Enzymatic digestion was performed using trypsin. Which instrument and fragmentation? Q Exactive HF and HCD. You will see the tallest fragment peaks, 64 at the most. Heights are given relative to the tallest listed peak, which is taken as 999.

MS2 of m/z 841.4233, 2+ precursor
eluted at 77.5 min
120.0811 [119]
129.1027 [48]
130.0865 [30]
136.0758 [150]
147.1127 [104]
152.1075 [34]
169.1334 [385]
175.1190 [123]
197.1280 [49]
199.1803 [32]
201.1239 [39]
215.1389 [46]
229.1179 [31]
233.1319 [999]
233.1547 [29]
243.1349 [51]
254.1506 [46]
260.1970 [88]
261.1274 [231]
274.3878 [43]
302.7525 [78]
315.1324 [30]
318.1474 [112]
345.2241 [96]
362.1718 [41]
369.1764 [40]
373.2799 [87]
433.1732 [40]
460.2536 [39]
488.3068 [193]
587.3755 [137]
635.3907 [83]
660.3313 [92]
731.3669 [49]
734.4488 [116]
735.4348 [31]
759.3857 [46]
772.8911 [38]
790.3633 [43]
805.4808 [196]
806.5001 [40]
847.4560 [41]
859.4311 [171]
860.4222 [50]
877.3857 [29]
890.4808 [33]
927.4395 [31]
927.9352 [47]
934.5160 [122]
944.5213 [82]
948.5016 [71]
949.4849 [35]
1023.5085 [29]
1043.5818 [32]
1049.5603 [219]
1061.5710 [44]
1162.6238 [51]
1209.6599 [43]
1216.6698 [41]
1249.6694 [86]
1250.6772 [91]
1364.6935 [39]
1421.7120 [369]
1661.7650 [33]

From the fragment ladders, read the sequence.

Neutral precursor mass: 1680.832 Da, from m/z 841.4233 at charge 2+.

Reading the y ions from the C-terminus, with water plus a proton (19.018) as the start:
y1 147.1127: +128.0949 = K
y2 260.1970: +113.0843 = L/I
y3 373.2799: +113.0829 = L/I
y4 488.3068: +115.0269 = D
y5 587.3755: +99.0687 = V
y6 734.4488: +147.0733 = F
y7 805.4808: +71.0320 = A
y8 934.5160: +129.0352 = E
y9 1049.5603: +115.0443 = D
y11 1249.6694: +200.1091 = possibly L/I + S, or T + V (order not shown)
y12 1364.6935: +115.0241 = D
y13 1421.7120: +57.0185 = G
Last y -> MH+ (whole peptide): 260.13 = possibly L/I + M(+15.99), or P + Y (order not shown)

Take a proton (1.007) as the start and read the b series from the N-terminus:
b2 261.1274: +260.1201 = possibly L/I + M(+15.99), or P + Y (order not shown)
b3 318.1474: +57.0200 = G
b4 433.1732: +115.0258 = D

The steps fix <gap 260.1201>GD<gap 200.1091>DEAFVDLLK, where a mass stands for residues that they leave open. Each L may be isoleucine.

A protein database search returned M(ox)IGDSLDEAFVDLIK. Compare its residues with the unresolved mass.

260.1201 Da is M(ox)I, whose residues add up to 260.119.
200.1091 Da is SL, whose residues add up to 200.116.
Total: 1680.828 Da calculated, 1680.832 Da from the precursor.

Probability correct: 0.99
Assigned peaks: imm(F) at 120.08 | y1-18 at 129.10 | y1-17 at 130.09 | y1 at 147.11 | b2-64 at 197.13 | SL internal at 201.12 | LD internal at 229.12 | a2 at 233.13 | b3-64 at 254.15 | y2 at 260.20 | b2 at 261.13 | b3 at 318.15 | FVD internal at 362.17 | b4-64 at 369.18 | y3 at 373.28 | b4 at 433.17 | y4 at 488.31 | y5 at 587.38 | y6 at 734.45 | y14-17^2 at 759.39 | y7 at 805.48 | y8 at 934.52 | y9 at 1049.56 | y10 at 1162.62 | y11 at 1249.67 | y11 13C at 1250.68 | y12 at 1364.69 | y13 at 1421.71